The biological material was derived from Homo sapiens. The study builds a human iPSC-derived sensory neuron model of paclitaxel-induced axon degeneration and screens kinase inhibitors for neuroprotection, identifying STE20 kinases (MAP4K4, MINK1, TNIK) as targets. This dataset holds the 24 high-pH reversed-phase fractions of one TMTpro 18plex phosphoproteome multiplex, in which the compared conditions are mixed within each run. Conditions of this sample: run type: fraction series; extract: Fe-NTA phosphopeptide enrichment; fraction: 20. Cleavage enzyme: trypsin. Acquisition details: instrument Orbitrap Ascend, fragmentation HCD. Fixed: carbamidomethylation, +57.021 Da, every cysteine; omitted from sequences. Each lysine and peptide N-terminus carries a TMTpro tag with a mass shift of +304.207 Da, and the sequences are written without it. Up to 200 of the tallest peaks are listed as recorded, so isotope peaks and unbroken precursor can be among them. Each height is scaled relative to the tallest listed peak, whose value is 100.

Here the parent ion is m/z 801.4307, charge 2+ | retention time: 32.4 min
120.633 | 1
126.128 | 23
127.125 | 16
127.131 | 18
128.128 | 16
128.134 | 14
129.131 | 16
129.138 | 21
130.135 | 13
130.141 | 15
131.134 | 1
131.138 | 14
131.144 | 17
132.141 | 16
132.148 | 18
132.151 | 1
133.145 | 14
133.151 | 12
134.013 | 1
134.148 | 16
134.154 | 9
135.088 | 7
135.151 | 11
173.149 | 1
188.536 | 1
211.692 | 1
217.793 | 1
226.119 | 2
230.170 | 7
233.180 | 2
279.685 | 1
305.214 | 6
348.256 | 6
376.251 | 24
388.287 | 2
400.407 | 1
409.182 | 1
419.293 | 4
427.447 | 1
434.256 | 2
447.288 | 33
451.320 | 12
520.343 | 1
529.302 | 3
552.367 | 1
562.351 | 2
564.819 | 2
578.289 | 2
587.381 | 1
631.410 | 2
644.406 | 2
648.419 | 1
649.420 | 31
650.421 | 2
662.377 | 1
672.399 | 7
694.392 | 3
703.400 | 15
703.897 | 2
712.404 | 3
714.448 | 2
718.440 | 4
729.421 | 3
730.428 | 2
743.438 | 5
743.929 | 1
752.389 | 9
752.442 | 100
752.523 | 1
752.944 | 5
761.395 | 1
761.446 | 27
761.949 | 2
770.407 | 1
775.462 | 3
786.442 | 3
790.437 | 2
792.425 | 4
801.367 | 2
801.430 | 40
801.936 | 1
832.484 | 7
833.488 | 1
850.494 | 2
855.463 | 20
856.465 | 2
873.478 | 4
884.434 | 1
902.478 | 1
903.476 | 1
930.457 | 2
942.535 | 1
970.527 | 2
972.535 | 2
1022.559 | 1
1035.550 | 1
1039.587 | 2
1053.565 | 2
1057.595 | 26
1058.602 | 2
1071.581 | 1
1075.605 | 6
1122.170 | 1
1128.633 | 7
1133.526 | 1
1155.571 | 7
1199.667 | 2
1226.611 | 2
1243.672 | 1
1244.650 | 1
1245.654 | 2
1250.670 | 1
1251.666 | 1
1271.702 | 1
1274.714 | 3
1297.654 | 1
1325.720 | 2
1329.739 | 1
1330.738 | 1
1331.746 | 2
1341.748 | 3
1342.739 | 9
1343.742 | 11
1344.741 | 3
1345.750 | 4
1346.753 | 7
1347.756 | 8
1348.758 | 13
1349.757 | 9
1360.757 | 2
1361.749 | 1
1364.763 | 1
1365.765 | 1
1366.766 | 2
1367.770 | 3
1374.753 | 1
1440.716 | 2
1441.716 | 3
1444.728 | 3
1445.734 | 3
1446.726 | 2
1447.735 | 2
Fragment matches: 451.320 = y1 | 552.367 = y2 | 649.420 = y3 | 930.457 = y6 | 1155.571 = y8 | 578.289 = y8++ | 1226.611 = y9 | 376.251 = b1 | 447.288 = b2 | 672.399 = b4 | 729.421 = b5 | 786.442 = b6 | 631.410 = y3-H2O | 718.440 = y4-H3PO4 | 775.462 = y5-H3PO4 | 832.484 = y6-H3PO4 | 1057.595 = y8-H3PO4 | 529.302 = y8-H3PO4++ | 1128.633 = y9-H3PO4 | 564.819 = y9-H3PO4++ | 855.463 = b7-H3PO4 | 1053.565 = b9-H3PO4 | 1133.526 = b9-H2O | 348.256 = a1 | 419.293 = a2 | 644.406 = a4 | 752.442 = prec-H3PO4++ | 792.425 = prec-H2O++ | 801.430 = prec++ | 226.119 = int. PQ | 305.214 = intact tag | 126.128 = reporter ion | 127.125 = reporter ion | 127.131 = reporter ion | 128.128 = reporter ion | 128.134 = reporter ion | 129.131 = reporter ion | 129.138 = reporter ion | 130.135 = reporter ion | 130.141 = reporter ion | 131.134 = reporter ion | 131.138 = reporter ion | 131.144 = reporter ion | 132.141 = reporter ion | 132.148 = reporter ion | 132.151 = reporter ion | 133.145 = reporter ion | 133.151 = reporter ion | 134.148 = reporter ion | 134.154 = reporter ion | 135.151 = reporter ion | 650.421 = y3 isotope | 730.428 = b5 isotope | 752.944 = prec-H3PO4++ isotope | 801.936 = prec++ isotope | 833.488 = y6-H3PO4 isotope | 856.465 = b7-H3PO4 isotope | 1058.602 = y8-H3PO4 isotope
Peptide: AAPQGGS[Phospho]PTK (99%)
Matched intensity: 73%
Organism: Homo sapiens
Neutral mass: 1600.847 Da